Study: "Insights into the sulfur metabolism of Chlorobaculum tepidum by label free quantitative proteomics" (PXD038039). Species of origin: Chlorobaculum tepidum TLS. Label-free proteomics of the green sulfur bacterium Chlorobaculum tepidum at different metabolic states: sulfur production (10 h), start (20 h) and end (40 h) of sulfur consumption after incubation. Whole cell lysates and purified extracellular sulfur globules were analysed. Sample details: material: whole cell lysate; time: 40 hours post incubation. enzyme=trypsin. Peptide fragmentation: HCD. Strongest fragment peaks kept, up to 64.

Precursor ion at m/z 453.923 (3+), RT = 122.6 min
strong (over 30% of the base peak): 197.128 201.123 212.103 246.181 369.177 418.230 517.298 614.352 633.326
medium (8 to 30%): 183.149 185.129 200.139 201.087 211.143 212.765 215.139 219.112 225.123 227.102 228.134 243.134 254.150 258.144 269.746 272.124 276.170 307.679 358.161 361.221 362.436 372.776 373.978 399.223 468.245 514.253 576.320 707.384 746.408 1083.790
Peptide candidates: {"FKLEDLPVGDVK": "very high, 99%"}
Calculated monoisotopic mass: 1358.7446 Da
Intensity explained: 56%
Species: Chlorobaculum tepidum
Peak identities:
| m/z | ion |
|---|---|
| 246.18 | y2 |
| 254.15 | int(PVG) |
| 272.12 | int(VGD) |
| 276.17 | b2 |
| 307.68 | y6 2+ |
| 358.16 | int(LED) |
| 369.18 | int(PVGD) |
| 418.23 | y4 |
| 468.25 | int(PVGDV) |
| 517.30 | y5 |
| 614.35 | y6 |
| 633.33 | b5 |
| 746.41 | b6 |